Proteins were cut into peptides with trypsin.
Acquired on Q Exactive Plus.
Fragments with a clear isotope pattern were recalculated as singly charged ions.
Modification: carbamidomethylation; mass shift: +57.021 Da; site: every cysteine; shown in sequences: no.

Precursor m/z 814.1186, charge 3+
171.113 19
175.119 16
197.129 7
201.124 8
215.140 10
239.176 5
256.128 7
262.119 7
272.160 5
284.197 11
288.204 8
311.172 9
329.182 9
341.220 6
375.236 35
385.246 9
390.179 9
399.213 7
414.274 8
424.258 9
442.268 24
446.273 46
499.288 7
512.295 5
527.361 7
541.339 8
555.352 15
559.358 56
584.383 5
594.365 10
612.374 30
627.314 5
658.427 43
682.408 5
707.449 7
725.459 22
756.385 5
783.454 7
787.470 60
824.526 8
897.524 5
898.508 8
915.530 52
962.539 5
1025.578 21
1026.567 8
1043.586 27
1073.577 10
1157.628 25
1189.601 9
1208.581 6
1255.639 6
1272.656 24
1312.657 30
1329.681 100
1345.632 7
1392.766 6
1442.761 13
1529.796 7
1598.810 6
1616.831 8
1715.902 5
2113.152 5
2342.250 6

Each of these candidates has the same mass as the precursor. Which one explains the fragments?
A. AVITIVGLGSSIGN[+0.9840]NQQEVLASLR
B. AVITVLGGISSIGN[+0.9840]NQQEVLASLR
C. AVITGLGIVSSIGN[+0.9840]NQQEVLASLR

C. A count of matched b and y ions gives 19 for A, 19 for B and 24 for C.

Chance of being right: 0.95
Identified fragments: 171.113: b2, 175.119: y1, 197.129: int(IT-H2O), 201.124: int(SI), 215.140: int(IT), 272.160: int(ITG), 284.197: b3, 288.204: y2, 329.182: int(TGLG), 341.220: int(GLGI), 375.236: y3, 385.246: b4, 414.274: a5, 424.258: b5-H2O, 442.268: b5, 446.273: y4, 527.361: a6, 555.352: b6, 559.358: y5, 584.383: a7, 594.365: b7-H2O, 612.374: b7, 658.427: y6, 707.449: b8-H2O, 725.459: b8, 787.470: y7, 824.526: b9, 897.524: y8-H2O, 898.508: y8-NH3, 915.530: y8, 1025.578: y9-H2O, 1026.567: y9-NH3, 1043.586: y9, 1157.628: y10, 1255.639: y11-NH3, 1272.656: y11, 1312.657: y12-NH3, 1329.681: y12, 1442.761: y13, 1529.796: y14, 1598.810: y15-H2O, 1616.831: y15, 1715.902: y16